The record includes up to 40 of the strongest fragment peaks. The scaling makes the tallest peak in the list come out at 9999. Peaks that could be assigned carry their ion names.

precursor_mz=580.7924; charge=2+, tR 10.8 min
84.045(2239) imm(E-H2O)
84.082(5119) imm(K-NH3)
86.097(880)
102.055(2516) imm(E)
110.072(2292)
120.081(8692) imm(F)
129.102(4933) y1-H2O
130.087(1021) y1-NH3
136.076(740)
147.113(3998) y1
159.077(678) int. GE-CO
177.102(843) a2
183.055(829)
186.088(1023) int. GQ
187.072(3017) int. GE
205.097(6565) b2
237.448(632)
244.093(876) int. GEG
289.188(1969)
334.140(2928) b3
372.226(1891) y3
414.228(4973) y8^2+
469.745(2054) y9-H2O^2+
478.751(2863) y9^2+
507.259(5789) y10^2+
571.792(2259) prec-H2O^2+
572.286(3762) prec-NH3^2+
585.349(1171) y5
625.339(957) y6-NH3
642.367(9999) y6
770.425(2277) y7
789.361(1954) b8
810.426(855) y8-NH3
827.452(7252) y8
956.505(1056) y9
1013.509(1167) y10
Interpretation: FGEGQGGRPQK
How sure: high, 99%
PTMs: none
Calculated mass: 1159.5734 Da
Precursor mass error: -2.7 ppm
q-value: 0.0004
Order not shown by the fragments: G7-R8, P9-Q10

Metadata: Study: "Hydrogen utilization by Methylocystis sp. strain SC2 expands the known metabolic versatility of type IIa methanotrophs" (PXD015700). Sample origin: Methylocystis hydrogenophila. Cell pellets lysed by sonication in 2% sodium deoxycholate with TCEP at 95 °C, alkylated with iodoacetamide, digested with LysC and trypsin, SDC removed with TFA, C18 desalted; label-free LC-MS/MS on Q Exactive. Experimental condition: strain: SC2; material: cells. Enzymatic digestion was performed using trypsin. Instrument of acquisition: Q Exactive.